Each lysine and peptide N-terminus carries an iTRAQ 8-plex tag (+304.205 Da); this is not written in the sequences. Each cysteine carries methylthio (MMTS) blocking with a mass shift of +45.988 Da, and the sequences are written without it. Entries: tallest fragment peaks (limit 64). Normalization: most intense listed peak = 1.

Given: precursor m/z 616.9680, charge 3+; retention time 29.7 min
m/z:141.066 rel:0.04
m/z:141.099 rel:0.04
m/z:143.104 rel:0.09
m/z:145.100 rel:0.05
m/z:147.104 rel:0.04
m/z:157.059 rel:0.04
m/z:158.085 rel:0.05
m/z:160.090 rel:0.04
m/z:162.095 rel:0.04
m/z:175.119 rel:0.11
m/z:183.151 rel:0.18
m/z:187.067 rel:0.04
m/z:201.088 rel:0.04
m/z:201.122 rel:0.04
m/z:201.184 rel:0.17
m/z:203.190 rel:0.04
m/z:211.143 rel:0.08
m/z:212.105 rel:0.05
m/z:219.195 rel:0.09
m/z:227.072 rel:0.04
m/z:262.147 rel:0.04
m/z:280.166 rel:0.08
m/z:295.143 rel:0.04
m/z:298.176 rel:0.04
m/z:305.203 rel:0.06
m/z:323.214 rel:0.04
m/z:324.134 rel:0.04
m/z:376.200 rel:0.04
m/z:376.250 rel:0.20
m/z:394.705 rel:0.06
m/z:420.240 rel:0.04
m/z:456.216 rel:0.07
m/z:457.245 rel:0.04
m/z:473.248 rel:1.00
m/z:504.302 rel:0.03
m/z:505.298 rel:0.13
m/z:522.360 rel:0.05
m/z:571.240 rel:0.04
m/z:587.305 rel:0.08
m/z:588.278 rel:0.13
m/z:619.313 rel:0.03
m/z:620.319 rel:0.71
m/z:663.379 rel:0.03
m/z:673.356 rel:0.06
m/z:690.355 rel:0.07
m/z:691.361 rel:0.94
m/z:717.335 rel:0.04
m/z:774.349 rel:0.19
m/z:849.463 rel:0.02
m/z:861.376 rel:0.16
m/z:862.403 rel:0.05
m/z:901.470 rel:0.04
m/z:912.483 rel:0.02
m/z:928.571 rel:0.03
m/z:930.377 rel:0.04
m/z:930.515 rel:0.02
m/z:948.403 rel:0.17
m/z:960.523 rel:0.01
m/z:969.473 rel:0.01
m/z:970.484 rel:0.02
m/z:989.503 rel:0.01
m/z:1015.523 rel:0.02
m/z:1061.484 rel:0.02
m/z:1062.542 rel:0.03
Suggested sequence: AEDAPLSSGEDPNSR
How sure: 0.99
Other contenders: none found
Mods: only the fixed ones; Monoisotopic mass: 1847.8804 Da; Bond coverage: 13 of 14; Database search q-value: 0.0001; Residues whose order the peaks leave open: G9-E10
Peaks accounted for: 175.119 = y(1); 262.147 = y(2); 376.200 = y(3); 473.248 = y(4); 588.278 = y(5); 774.349 = y(7); 861.376 = y(8); 948.403 = y(9); 1061.484 = y(10); 376.250 = b(1); 505.298 = b(2); 620.319 = b(3); 691.361 = b(4); 456.216 = y(4)-NH3; 571.240 = y(5)-NH3; 930.377 = y(9)-H2O; 673.356 = b(4)-H2O; 183.151 = int PL-CO; 201.122 = int LS; 211.143 = int PL; 212.105 = int PN; 280.166 = int PLS-H2O; 298.176 = int PLS

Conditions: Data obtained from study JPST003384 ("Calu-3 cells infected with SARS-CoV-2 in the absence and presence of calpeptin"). Sample from Homo sapiens. Recorded for this sample: strain: Calu-3; material: cells. Proteolysis was carried out with trypsin. Which instrument? TripleTOF 5600.